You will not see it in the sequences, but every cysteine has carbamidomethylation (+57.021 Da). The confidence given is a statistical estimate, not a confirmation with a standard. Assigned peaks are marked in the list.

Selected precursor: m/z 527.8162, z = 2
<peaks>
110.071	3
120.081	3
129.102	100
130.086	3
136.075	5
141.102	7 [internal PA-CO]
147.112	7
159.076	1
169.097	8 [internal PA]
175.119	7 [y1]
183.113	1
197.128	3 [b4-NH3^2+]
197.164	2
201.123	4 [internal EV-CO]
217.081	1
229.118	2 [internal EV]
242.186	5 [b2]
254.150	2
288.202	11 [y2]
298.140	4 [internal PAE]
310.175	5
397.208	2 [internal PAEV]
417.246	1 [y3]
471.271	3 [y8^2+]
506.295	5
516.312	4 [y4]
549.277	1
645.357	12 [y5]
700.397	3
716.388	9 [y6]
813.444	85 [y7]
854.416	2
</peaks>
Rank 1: LKPAEVELR (99%)
Formula: C47H83N13O14 | Monoisotopic mass: 1053.6182 Da | Explained intensity: 54% | Protein match: Erv25 protein (DASC09_051380, A0AAV5QUK0) | Location: 139-147 | Measured neutral mass: 1053.618 Da

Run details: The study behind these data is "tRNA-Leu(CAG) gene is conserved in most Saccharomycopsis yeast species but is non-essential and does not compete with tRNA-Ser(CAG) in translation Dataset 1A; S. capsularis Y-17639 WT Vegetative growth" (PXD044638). The sample originates from Saccharomycopsis capsularis. Recorded for this sample: strain: NRRL Y-17639; genotype: wild type; material: cells; medium: YPD agar; time: vegetative growth, 3 days. Cleaved with trypsin. Data were collected on Q Exactive. Fragment peaks have been charge-reduced to 1+ wherever their charge could be determined.